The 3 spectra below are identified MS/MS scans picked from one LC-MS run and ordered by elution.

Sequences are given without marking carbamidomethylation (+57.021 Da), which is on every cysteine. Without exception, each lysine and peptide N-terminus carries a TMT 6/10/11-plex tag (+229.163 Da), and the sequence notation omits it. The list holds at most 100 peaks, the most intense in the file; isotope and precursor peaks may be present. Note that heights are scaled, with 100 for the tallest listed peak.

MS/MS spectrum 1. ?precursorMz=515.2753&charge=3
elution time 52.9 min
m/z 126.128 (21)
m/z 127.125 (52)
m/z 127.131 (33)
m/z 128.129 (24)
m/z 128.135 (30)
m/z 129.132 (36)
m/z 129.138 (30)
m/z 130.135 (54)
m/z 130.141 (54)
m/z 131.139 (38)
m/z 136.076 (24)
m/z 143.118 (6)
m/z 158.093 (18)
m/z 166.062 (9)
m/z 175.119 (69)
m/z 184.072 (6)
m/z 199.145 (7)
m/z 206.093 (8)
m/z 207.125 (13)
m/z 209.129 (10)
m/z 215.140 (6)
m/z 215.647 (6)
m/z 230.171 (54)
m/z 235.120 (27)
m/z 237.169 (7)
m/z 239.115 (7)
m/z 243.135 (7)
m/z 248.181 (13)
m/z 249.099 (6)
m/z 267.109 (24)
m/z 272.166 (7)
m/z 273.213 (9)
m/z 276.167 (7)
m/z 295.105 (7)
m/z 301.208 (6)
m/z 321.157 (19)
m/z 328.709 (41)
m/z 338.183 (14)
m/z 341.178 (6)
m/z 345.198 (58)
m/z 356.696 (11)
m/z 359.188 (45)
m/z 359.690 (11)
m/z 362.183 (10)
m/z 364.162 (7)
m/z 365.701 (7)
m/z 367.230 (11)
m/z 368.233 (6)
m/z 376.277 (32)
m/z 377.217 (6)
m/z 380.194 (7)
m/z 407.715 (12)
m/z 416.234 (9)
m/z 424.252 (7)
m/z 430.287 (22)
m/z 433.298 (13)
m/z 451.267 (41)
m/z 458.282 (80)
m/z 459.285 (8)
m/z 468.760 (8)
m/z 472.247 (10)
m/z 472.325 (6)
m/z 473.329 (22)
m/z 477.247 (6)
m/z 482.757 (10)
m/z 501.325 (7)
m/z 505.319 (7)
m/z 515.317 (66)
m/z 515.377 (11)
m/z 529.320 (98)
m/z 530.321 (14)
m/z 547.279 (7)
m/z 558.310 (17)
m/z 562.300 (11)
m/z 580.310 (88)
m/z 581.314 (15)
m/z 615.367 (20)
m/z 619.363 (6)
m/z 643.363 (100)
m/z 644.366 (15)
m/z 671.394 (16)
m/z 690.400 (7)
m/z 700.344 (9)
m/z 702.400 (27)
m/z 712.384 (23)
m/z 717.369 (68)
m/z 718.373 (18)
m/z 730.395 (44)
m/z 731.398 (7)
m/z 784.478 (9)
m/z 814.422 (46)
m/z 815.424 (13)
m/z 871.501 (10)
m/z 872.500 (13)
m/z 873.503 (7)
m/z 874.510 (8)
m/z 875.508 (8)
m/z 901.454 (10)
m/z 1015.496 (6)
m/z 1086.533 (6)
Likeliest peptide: DIANSPHELYR [99%]
Precursor mass error: +3.1 ppm | Matched intensity: 77% | Measured neutral mass: 1542.804 Da
Assignments:
* 175.119 = y1
* 338.183 = y2
* 451.267 = y3
* 580.310 = y4
* 717.369 = y5
* 359.188 = y5^2+
* 814.422 = y6
* 407.715 = y6^2+
* 901.454 = y7
* 1015.496 = y8
* 1086.533 = y9
* 345.198 = b1
* 458.282 = b2
* 529.320 = b3
* 643.363 = b4
* 730.395 = b5
* 482.757 = b7^2+
* 547.279 = b8^2+
* 158.093 = y1-NH3
* 321.157 = y2-NH3
* 562.300 = y4-H2O
* 700.344 = y5-NH3
* 712.384 = b5-H2O
* 430.287 = a2
* 501.325 = a3
* 615.367 = a4
* 702.400 = a5
* 207.125 = int. PH-CO
* 215.140 = int. EL-CO
* 235.120 = int. PH
* 239.115 = int. HE-CO
* 243.135 = int. EL
* 249.099 = int. HE-H2O
* 267.109 = int. HE
* 362.183 = int. HEL-H2O
* 364.162 = int. PHE
* 380.194 = int. HEL
* 477.247 = int. PHEL
* 136.076 = imm(Y)
* 230.171 = intact tag
* 126.128 = tag reporter
* 127.125 = tag reporter
* 127.131 = tag reporter
* 128.129 = tag reporter
* 128.135 = tag reporter
* 129.132 = tag reporter
* 129.138 = tag reporter
* 130.135 = tag reporter
* 130.141 = tag reporter
* 131.139 = tag reporter
* 359.690 = y5^2+ iso1
* 459.285 = b2 iso1
* 530.321 = b3 iso1
* 581.314 = y4 iso1
* 644.366 = b4 iso1
* 718.373 = y5 iso1
* 731.398 = b5 iso1
* 815.424 = y6 iso1

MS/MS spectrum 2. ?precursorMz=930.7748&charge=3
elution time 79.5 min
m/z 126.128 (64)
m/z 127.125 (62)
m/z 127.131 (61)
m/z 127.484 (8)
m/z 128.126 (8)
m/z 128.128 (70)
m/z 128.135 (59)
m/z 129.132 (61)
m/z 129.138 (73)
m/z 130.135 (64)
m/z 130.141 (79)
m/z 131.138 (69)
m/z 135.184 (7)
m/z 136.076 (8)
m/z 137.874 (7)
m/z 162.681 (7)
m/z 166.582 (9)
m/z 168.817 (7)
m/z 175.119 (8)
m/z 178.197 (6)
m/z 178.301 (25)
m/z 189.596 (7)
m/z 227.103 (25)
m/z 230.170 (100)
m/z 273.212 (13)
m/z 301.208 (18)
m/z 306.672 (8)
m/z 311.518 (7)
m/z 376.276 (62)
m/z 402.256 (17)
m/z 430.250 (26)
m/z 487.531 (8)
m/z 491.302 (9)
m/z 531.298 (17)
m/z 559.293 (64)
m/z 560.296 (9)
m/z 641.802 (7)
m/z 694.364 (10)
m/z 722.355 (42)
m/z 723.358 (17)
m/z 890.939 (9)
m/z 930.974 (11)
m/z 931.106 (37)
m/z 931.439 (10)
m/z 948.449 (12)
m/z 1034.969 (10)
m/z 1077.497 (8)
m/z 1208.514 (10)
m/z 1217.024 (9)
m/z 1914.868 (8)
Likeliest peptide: AEEYPEEAEEREESTSGFDK [90%]
Precursor mass error: +3.7 ppm | Matched intensity: 83% | Measured neutral mass: 2789.303 Da
Assignments:
* 376.276 = y1
* 491.302 = y2
* 301.208 = b1
* 430.250 = b2
* 559.293 = b3
* 722.355 = b4
* 948.449 = b6
* 1077.497 = b7
* 273.212 = a1
* 402.256 = a2
* 531.298 = a3
* 694.364 = a4
* 227.103 = int. PE
* 136.076 = imm(Y)
* 230.170 = intact tag
* 126.128 = tag reporter
* 127.125 = tag reporter
* 127.131 = tag reporter
* 128.126 = tag reporter
* 128.128 = tag reporter
* 128.135 = tag reporter
* 129.132 = tag reporter
* 129.138 = tag reporter
* 130.135 = tag reporter
* 130.141 = tag reporter
* 131.138 = tag reporter
* 560.296 = b3 iso1
* 723.358 = b4 iso1

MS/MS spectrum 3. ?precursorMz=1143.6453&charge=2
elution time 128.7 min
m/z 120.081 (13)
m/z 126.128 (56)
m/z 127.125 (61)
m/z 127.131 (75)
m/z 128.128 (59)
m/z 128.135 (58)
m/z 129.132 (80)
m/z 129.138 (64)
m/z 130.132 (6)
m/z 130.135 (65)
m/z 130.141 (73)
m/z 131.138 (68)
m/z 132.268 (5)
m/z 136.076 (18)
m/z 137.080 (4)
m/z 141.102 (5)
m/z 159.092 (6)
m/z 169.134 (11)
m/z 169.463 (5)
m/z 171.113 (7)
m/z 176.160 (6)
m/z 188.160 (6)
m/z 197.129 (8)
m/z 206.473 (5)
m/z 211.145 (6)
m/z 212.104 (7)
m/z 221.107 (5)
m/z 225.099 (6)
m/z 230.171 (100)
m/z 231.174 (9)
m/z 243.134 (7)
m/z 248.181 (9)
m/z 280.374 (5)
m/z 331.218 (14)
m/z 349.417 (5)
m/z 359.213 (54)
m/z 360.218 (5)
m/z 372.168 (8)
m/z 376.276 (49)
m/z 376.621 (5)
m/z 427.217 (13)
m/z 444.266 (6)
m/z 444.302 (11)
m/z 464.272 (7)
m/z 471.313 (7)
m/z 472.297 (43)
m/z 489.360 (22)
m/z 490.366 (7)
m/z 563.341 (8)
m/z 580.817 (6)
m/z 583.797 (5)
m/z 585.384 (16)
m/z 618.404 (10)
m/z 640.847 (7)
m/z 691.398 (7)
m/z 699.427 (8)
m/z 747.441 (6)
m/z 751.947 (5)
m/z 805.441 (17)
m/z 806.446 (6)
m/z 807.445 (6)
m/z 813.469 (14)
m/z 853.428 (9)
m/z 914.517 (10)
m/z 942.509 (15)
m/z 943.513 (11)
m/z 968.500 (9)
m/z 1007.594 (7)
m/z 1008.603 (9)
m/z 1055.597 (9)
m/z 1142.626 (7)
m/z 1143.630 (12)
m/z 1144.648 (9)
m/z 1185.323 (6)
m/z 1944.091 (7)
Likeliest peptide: ELINNELSHFLEEIK [99%]
Precursor mass error: +3.8 ppm | Matched intensity: 79% | Measured neutral mass: 2285.276 Da
Assignments:
* 376.276 = y1
* 489.360 = y2
* 618.404 = y3
* 747.441 = y4
* 1007.594 = y6
* 359.213 = b1
* 472.297 = b2
* 585.384 = b3
* 699.427 = b4
* 813.469 = b5
* 942.509 = b6
* 1055.597 = b7
* 331.218 = a1
* 444.302 = a2
* 914.517 = a6
* 225.099 = int. SH
* 243.134 = int. EL
* 372.168 = int. SHF
* 120.081 = imm(F)
* 230.171 = intact tag
* 126.128 = tag reporter
* 127.125 = tag reporter
* 127.131 = tag reporter
* 128.128 = tag reporter
* 128.135 = tag reporter
* 129.132 = tag reporter
* 129.138 = tag reporter
* 130.132 = tag reporter
* 130.135 = tag reporter
* 130.141 = tag reporter
* 131.138 = tag reporter
* 231.174 = intact tag iso1
* 360.218 = b1 iso1
* 490.366 = y2 iso1
* 943.513 = b6 iso1

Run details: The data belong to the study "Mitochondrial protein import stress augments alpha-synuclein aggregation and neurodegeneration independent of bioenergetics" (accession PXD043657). Sample source (organism): Mus musculus. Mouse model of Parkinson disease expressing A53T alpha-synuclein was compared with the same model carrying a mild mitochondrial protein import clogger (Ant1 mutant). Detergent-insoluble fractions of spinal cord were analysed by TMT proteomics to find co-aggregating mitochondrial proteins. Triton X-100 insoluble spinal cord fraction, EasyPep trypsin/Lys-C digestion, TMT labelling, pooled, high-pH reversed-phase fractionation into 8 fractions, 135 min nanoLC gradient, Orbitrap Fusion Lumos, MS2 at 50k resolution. Recorded for this sample: material: spinal cord, Triton X-100 insoluble fraction; extract: 0.5% Triton X-100 insoluble fraction. The proteins had been digested by trypsin. MS/MS acquired on Orbitrap Fusion Lumos.